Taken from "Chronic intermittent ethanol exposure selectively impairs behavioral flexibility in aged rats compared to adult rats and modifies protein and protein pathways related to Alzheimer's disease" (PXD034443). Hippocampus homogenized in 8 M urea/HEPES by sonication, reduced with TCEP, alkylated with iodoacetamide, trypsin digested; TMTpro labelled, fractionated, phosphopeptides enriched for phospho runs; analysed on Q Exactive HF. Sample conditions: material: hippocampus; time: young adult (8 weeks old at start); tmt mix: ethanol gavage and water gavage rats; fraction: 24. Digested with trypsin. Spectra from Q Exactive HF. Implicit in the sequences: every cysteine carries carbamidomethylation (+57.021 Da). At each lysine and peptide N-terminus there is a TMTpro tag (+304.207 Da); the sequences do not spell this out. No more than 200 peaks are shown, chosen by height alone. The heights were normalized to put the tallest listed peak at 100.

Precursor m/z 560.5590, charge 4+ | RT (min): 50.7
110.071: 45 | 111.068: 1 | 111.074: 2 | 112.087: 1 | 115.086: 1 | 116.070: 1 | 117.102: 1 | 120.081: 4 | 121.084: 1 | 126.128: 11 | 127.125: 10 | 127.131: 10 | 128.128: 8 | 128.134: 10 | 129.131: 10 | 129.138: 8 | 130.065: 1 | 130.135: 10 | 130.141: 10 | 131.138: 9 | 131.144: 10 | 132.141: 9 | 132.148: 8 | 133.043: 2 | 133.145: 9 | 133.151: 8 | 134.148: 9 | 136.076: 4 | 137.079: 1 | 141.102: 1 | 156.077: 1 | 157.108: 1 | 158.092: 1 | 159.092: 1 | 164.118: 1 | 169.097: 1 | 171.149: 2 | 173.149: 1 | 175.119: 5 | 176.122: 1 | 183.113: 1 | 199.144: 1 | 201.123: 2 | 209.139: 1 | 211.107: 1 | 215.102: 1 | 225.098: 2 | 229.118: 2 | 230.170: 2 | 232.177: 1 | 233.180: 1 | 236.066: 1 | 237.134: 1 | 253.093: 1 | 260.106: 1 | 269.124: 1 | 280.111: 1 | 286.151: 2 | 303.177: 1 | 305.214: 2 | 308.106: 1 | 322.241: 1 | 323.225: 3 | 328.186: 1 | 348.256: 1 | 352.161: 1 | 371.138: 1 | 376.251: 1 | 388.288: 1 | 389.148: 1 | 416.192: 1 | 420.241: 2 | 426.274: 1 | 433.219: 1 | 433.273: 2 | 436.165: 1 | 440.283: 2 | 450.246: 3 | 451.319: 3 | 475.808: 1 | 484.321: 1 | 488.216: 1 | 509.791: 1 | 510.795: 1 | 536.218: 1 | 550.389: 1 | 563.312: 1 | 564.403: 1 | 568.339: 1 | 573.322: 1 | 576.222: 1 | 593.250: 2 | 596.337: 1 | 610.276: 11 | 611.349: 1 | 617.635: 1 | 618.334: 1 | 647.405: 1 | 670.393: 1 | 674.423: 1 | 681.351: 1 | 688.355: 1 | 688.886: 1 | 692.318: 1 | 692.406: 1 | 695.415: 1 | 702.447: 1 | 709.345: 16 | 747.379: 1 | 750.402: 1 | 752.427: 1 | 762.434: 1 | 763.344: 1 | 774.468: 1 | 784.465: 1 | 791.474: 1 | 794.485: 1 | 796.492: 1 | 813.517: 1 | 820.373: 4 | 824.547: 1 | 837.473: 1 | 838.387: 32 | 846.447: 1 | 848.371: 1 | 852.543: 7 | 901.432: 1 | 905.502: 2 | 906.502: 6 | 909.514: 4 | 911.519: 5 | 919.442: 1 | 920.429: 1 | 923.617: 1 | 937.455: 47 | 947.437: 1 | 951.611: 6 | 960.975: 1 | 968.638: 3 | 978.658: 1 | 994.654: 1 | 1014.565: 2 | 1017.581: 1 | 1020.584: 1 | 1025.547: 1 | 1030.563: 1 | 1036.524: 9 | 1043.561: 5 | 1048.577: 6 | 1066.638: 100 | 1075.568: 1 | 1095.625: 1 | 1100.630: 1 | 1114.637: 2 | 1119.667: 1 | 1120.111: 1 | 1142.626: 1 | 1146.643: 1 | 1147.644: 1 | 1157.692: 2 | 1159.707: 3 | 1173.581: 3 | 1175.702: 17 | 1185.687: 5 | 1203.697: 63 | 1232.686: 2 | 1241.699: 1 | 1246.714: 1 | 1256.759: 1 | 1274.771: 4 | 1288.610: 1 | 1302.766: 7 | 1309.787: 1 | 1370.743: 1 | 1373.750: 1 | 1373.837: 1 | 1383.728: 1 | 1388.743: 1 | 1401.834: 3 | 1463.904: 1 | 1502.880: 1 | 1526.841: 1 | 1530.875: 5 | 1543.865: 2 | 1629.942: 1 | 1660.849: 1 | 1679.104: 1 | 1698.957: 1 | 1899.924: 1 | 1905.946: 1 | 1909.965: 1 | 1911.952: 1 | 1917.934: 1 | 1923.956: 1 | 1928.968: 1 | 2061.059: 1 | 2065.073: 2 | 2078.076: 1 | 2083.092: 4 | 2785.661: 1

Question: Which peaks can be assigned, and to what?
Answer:
y1+ 175.119
y2+ 303.177
y3+ 450.246
y4+ 610.276
y5+ 709.345
y6+ 838.387
y7+ 937.455
y8+ 1036.524
y9+ 1173.581
y10+ 1288.610
b1+ 420.241
b2+ 852.543
b3+ 951.611
b4+ 1066.638
b5+ 1203.697
b6+ 1302.766
b7+ 1401.834
b8+ 1530.875
b9+ 1629.942
y1-H2O+ 157.108
y1-NH3+ 158.092
y2-NH3+ 286.151
y3-NH3+ 433.219
y4-NH3+ 593.250
y5-NH3+ 692.318
y6-H2O+ 820.373
y7-H2O+ 919.442
y7-NH3+ 920.429
b5-H2O+ 1185.687
a2+ 824.547
a3+ 923.617
a5+ 1175.702
a6+ 1274.771
a7+ 1373.837
a8+ 1502.880
prec++ 1120.111
int. VV-CO 171.149
int. VV 199.144
int. VE-CO 201.123
int. HV-CO 209.139
int. VE-H2O 211.107
int. VD 215.102
int. DH-CO 225.098
int. VE 229.118
int. HV 237.134
int. DH 253.093
int. VC 260.106
int. CF-CO 280.111
int. CF 308.106
int. VVE 328.186
int. VDH 352.161
int. EVC-H2O 371.138
int. EVC 389.148
int. CFQ 436.165
int. VEVC 488.216
int. EVCF 536.218
int. KVD 647.405
int. KVDH 784.465
H immonium 110.071
R-NH3 immonium 112.087
F immonium 120.081
C(cam) immonium 133.043
intact tag 305.214
reporter 126.128
reporter 127.125
reporter 127.131
reporter 128.128
reporter 128.134
reporter 129.131
reporter 129.138
reporter 130.135
reporter 130.141
reporter 131.138
reporter 131.144
reporter 132.141
reporter 132.148
reporter 133.145
reporter 133.151
reporter 134.148
H immonium M+1 111.074
F immonium M+1 121.084
y1+ M+1 176.122

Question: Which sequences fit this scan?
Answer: DKVDHVVEVCFQR, 99%